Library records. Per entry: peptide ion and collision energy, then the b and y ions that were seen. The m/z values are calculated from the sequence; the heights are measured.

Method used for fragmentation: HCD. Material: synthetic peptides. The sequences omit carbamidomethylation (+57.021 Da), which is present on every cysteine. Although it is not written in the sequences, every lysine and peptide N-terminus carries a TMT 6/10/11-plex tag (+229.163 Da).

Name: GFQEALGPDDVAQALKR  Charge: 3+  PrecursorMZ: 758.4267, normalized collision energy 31
BEGIN PEAKS
[175.119, 200] y1
[266.692, 10] y2++
[287.192, 70] b1
[323.234, 20] y3++
[358.753, 40] y4++
[422.782, 30] y5++
[434.260, 100] b2
[458.301, 70] y6++
[507.835, 999] y7++
[532.377, 20] y2
[562.319, 110] b3
[565.348, 509] y8++
[645.461, 30] y3
[671.388, 160] y10++
[691.361, 260] b4
[699.899, 370] y11++
[716.498, 60] y4
[756.441, 150] y12++
[762.398, 280] b5
[791.959, 260] y13++
[844.557, 60] y5
[856.481, 100] y14++
[875.482, 410] b6
[915.594, 100] y6
[920.510, 100] y15++
[932.504, 210] b7
[994.044, 60] y16++
[1050.080, 220] b16++
[1129.689, 30] y8
[1144.584, 170] b9
[1244.716, 20] y9
[1259.611, 330] b10
[1341.769, 50] y10
[1358.679, 30] b11
[1398.790, 90] y11
[1429.716, 40] b12
[1511.874, 20] y12
[1582.911, 10] y13
END PEAKS

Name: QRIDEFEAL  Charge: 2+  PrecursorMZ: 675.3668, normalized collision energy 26
BEGIN PEAKS
[132.102, 80] y1
[203.139, 140] y2
[332.182, 20] y3
[358.229, 20] b1
[371.724, 559] b4++
[436.245, 200] b5++
[509.780, 120] b6++
[514.330, 20] b2
[574.301, 999] b7++
[608.293, 20] y5
[609.819, 849] b8++
[742.441, 70] b4
[871.484, 30] b5
[992.505, 10] y8
[1018.552, 30] b6
[1147.594, 80] b7
[1218.632, 30] b8
END PEAKS

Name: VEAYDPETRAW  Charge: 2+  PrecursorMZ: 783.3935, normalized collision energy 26
BEGIN PEAKS
[329.239, 50] b1
[458.281, 60] b2
[529.318, 40] b3
[533.283, 130] y4
[645.830, 60] b9++
[681.349, 50] b10++
[692.382, 30] b4
[759.378, 949] y6
[807.409, 999] b5
[874.405, 20] y7
[1033.504, 100] b7
[1037.469, 20] y8
[1108.506, 40] y9
[1237.548, 60] y10
END PEAKS

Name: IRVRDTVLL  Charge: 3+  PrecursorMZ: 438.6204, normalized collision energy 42
BEGIN PEAKS
[132.102, 832] y1
[245.186, 222] y2
[250.181, 277] b2++
[343.254, 222] b1
[377.766, 500] b4++
[435.280, 999] b5++
[485.803, 832] b6++
[486.303, 388] y8++
[535.338, 277] b7++
[598.424, 111] b3
END PEAKS

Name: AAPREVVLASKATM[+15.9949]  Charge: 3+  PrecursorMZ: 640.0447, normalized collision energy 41
BEGIN PEAKS
[166.053, 669] y1
[267.101, 150] y2
[301.207, 509] b1
[313.203, 669] b4++
[338.138, 40] y3
[348.202, 70] y4++
[372.244, 999] b2
[377.724, 430] b5++
[427.258, 270] b6++
[469.297, 60] b3
[476.793, 440] b7++
[533.335, 440] b8++
[568.853, 390] b9++
[612.369, 370] b10++
[625.398, 40] b4
[695.396, 60] y4
[754.441, 60] b5
[790.998, 120] b11++
[826.517, 50] b12++
[952.578, 90] b7
[1065.662, 90] b8
[1136.699, 90] b9
[1223.731, 110] b10
END PEAKS

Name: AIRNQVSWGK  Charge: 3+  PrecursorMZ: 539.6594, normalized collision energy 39
BEGIN PEAKS
[285.700, 210] b3++
[301.207, 158] b1
[310.192, 39] y3++
[342.721, 329] b4++
[376.276, 250] y1
[406.751, 302] b5++
[414.291, 237] b2
[433.297, 999] y2
[456.285, 105] b6++
[499.801, 184] b7++
[570.393, 39] b3
[602.343, 53] y8++
[619.377, 500] y3
[621.351, 66] b9++
[658.885, 79] y9++
[684.435, 79] b4
[706.409, 907] y4
[805.477, 131] y5
[812.494, 66] b5
[911.562, 53] b6
[933.536, 53] y6
[998.594, 66] b7
[1047.578, 26] y7
END PEAKS

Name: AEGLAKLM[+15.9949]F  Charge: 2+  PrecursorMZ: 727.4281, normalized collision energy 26
BEGIN PEAKS
[301.207, 270] b1
[430.250, 490] b2
[487.271, 140] b3
[514.829, 539] b6++
[571.371, 999] b7++
[600.355, 250] b4
[644.889, 889] b8++
[671.393, 260] b5
[783.464, 200] y4
[854.501, 250] y5
[967.585, 70] y6
[1024.606, 460] y7
[1153.649, 260] y8
END PEAKS

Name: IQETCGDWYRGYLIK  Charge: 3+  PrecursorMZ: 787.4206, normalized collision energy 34
BEGIN PEAKS
[343.254, 360] b1
[376.276, 619] y1
[471.313, 170] b2
[489.360, 210] y2
[489.819, 40] y6++
[571.350, 60] y7++
[600.355, 170] b3
[602.444, 120] y3
[664.390, 999] y8++
[701.403, 80] b4
[721.903, 30] y9++
[750.414, 60] y10++
[765.507, 50] y4
[769.867, 90] b10++
[822.529, 220] y5
[830.429, 30] y11++
[861.434, 40] b5
[880.953, 120] y12++
[918.455, 40] b6
[945.474, 50] y13++
[992.993, 70] b14++
[1009.504, 240] y14++
[1033.482, 450] b7
END PEAKS